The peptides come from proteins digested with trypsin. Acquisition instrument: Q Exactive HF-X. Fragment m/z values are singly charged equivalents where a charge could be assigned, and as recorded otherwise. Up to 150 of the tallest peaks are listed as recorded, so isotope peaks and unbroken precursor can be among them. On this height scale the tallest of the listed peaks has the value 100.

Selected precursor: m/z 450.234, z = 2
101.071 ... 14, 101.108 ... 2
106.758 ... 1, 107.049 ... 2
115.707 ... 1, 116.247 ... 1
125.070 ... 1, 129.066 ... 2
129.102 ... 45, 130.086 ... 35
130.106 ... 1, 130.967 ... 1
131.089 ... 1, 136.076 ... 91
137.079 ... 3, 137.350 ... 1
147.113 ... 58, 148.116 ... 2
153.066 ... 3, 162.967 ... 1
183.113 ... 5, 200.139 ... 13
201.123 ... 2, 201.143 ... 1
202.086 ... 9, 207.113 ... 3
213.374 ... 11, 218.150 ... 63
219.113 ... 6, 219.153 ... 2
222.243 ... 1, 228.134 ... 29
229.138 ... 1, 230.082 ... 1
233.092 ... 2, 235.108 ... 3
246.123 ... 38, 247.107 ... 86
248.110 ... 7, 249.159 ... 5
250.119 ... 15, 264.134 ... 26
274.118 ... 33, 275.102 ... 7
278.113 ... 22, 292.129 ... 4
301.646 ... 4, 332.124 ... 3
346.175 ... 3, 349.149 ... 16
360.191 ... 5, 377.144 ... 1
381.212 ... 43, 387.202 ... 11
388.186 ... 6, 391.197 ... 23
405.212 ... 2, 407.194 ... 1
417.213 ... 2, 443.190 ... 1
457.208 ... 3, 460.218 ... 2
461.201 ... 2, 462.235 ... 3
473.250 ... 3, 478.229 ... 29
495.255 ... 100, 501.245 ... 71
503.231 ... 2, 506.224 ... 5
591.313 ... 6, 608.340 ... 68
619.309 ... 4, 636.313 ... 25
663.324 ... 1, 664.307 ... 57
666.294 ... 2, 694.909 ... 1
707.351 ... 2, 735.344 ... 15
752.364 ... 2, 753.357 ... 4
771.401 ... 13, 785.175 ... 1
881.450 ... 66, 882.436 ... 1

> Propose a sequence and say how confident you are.
1. QYINYAK | very high, 99%

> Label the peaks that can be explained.
- 101.071: a1
- 101.108: imm K
- 129.102: y1-H2O
- 130.086: y1-NH3
- 130.106: y1-H2O M+1
- 131.089: y1-NH3 M+1
- 136.076: imm Y
- 137.079: imm Y M+1
- 147.113: y1
- 148.116: y1 M+1
- 200.139: y2-H2O
- 201.123: y2-NH3
- 201.143: y2-H2O M+1
- 207.113: internal YA-CO
- 218.150: y2
- 219.153: y2 M+1
- 228.134: internal IN
- 229.138: internal IN M+1
- 235.108: internal YA
- 250.119: internal NY-CO
- 264.134: a2
- 274.118: b2-H2O
- 275.102: b2-NH3
- 278.113: internal NY
- 292.129: b2
- 349.149: internal NYA
- 381.212: y3
- 387.202: b3-H2O
- 388.186: b3-NH3
- 391.197: internal YIN
- 405.212: b3
- 462.235: internal INYA
- 478.229: y4-NH3
- 495.255: y4
- 501.245: b4-H2O
- 591.313: y5-NH3
- 608.340: y5
- 664.307: b5-H2O
- 735.344: b6-H2O
- 753.357: b6
- 771.401: y6

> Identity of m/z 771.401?
Assignment for m/z 771.401: y6, i.e. the last 6 residues (YINYAK), charge 1+.